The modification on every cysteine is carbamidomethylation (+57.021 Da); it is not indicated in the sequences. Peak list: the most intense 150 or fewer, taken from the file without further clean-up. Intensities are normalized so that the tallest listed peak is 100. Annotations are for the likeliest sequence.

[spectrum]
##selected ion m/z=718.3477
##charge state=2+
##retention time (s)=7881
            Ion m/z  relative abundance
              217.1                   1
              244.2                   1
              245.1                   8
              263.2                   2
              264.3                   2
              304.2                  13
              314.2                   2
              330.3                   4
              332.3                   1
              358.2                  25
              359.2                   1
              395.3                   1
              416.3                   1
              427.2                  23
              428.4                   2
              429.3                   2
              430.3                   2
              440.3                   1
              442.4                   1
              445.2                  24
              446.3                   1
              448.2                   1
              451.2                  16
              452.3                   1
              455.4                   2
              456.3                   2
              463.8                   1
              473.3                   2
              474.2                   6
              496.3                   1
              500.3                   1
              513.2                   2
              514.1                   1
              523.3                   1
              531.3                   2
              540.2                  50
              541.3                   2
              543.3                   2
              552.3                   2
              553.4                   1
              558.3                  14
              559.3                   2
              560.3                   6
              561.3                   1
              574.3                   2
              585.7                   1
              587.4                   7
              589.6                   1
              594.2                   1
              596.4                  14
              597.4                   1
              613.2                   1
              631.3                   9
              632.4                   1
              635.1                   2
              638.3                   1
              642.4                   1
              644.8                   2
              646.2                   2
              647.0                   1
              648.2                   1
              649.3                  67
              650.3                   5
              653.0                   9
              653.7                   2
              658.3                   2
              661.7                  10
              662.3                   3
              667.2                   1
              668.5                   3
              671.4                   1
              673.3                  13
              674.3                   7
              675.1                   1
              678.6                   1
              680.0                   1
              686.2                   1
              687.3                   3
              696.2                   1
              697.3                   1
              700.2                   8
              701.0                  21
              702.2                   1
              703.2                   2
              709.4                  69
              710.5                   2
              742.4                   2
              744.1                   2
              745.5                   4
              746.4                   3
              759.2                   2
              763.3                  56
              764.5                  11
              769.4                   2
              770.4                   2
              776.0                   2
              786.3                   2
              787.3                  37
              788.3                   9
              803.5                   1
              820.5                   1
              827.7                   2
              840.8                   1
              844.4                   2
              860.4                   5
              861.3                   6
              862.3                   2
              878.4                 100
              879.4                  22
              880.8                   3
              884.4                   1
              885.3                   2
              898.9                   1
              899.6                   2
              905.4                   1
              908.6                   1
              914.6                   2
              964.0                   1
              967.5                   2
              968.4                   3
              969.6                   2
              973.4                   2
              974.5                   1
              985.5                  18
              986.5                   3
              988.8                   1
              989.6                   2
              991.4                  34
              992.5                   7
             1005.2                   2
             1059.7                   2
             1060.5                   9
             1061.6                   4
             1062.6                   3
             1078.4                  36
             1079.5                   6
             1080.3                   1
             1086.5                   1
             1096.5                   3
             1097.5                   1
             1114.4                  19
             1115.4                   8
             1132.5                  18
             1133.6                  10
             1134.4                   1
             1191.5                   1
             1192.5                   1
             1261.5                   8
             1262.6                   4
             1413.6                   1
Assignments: 245.1: b(2), 304.2: y(2), 330.3: a(3), 358.2: b(3), 359.2: b(3) isotope, 427.2: b(4)-H2O, 428.4: b(4)-H2O isotope, 445.2: b(4), 446.3: b(4) isotope, 451.2: y(3), 452.3: y(3) isotope, 540.2: y(9)²⁺ or b(5)-H2O, 552.3: y(4), 553.4: y(4) isotope, 558.3: b(5), 559.3: b(5) isotope, 596.4: y(10)²⁺, 631.3: y(5)-H2O, 632.4: y(5)-H2O isotope, 649.3: y(5), 650.3: y(5) isotope, 653.0: y(11)-H2O²⁺, 661.7: y(11)²⁺, 673.3: b(6), 674.3: b(6) isotope, 709.4: p-H2O²⁺, 745.5: y(6)-H2O, 763.3: y(6), 764.5: y(6) isotope, 770.4: b(7)-NH3, 787.3: b(7), 788.3: b(7) isotope, 860.4: y(7)-H2O, 861.3: y(7)-NH3, 862.3: y(7)-NH3 isotope, 878.4: y(7), 879.4: y(7) isotope, 968.4: b(9)-NH3, 969.6: b(9)-NH3 isotope, 973.4: y(8)-H2O, 974.5: y(8)-H2O isotope, 985.5: b(9), 986.5: b(9) isotope, 991.4: y(8), 992.5: y(8) isotope, 1060.5: y(9)-H2O, 1061.6: y(9)-H2O isotope, 1078.4: y(9), 1079.5: y(9) isotope, 1114.4: b(10)-H2O, 1132.5: b(10), 1133.6: b(10) isotope, 1261.5: b(11), 1262.6: b(11) isotope
Proposed peptides:
1. [Acetyl]-AMLSLDNPTFER | firm
Modifications: acetylation on the N-terminus
Elemental formula: C62H98N16O21S
Calculated mass: 1434.6813 Da
Precursor mass error: -0.3 ppm
Share of listed intensity explained: 81%
Protein's organism: Magallana gigas
Residues whose order the peaks leave open: none

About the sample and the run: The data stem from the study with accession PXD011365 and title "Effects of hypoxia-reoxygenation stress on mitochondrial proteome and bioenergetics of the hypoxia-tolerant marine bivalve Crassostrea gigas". Derived from Magallana gigas. Sample conditions: material: gill mitochondria; extract: phosphoprotein-enriched mitochondrial proteins. Proteins were cut into peptides with trypsin. Fragment ions were generated by CID. The fragment scans are low resolution (about ±0.5 m/z).